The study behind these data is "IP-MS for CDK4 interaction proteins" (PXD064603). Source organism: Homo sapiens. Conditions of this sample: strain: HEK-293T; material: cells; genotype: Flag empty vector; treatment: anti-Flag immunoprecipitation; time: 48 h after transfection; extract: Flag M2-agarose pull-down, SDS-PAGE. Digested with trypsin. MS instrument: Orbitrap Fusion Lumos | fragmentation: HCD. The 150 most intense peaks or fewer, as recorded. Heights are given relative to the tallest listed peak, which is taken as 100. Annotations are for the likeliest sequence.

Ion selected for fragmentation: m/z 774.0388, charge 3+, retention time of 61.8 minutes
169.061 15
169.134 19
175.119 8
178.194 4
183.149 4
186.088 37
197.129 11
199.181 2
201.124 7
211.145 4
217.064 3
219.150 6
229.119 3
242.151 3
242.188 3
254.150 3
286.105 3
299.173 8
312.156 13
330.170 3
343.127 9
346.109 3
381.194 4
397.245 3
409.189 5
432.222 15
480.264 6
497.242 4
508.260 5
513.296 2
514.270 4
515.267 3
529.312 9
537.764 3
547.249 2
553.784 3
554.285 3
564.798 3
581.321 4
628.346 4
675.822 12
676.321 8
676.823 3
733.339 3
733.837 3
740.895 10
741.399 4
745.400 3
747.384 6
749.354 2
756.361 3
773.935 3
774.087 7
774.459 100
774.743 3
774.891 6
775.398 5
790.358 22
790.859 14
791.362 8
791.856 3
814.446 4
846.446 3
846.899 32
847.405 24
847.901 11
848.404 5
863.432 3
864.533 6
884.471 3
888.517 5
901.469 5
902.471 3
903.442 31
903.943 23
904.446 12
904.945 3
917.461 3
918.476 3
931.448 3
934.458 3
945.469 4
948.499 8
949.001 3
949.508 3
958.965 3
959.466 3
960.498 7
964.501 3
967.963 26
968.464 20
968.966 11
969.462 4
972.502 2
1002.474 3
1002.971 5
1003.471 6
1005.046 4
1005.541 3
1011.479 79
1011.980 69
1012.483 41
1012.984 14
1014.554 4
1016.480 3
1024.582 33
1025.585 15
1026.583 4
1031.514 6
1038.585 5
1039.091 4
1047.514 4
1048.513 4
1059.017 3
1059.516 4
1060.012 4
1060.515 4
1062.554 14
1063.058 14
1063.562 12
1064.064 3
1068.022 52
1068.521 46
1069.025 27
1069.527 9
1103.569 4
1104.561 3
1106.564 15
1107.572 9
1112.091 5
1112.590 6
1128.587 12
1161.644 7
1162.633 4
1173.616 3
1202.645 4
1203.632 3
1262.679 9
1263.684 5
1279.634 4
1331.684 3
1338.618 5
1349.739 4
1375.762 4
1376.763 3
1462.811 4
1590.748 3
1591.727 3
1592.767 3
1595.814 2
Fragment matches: y1 +R (175.119), y3 +QE (432.222), y4 +D (547.249), y8(2+) (537.764), y10(2+) +FE (675.822), y11(2+) +D (733.339), y12(2+) +N (790.358), y13(2+) +L (846.899), y14(2+) +L (903.442), y15(2+) +E (967.963), y16(2+) +S (1011.479), y17(2+) +L (1068.022), b2 +GQ (186.088), b3 +L (299.173), y15-H2O(2+) (958.965), y16-H2O(2+) (1002.474), y16-NH3(2+) (1002.971), y17-H2O(2+) (1059.017), b2-NH3 (169.061), b5-H2O (497.242), int(LS) (201.124), int(QL) (242.151), int(LSE-H2O) (312.156), int(LSE) (330.170), y10(2+) 13C (676.321), y10(2+) 13C2 (676.823), y11(2+) 13C (733.837), y12(2+) 13C (790.859), y12(2+) 13C2 (791.362), y12(2+) 13C3 (791.856), y13(2+) 13C (847.405), y13(2+) 13C2 (847.901), y13(2+) 13C3 (848.404), y14(2+) 13C (903.943), y14(2+) 13C2 (904.446), y14(2+) 13C3 (904.945), y15-H2O(2+) 13C (959.466), y15(2+) 13C (968.464), y15(2+) 13C2 (968.966), y15(2+) 13C3 (969.462), y16-NH3(2+) 13C (1003.471), y16(2+) 13C (1011.980), y16(2+) 13C2 (1012.483), y16(2+) 13C3 (1012.984), y17-H2O(2+) 13C (1059.516), y17-H2O(2+) 13C2 (1060.012), y17-H2O(2+) 13C3 (1060.515), y17(2+) 13C (1068.521), y17(2+) 13C2 (1069.025), y17(2+) 13C3 (1069.527)
Peptide matches:
1) GQLSELLNDFEERLEDQER - 0.99
Calculated monoisotopic mass: 2319.0979 Da; Cleavages seen: 12 of 18; From protein: Capping protein-inhibiting regulator of actin dynamics (CRACD, Q6ZU35); Order taken from the database: G1-Q2, F10-E11, E12-E15, Q17-E18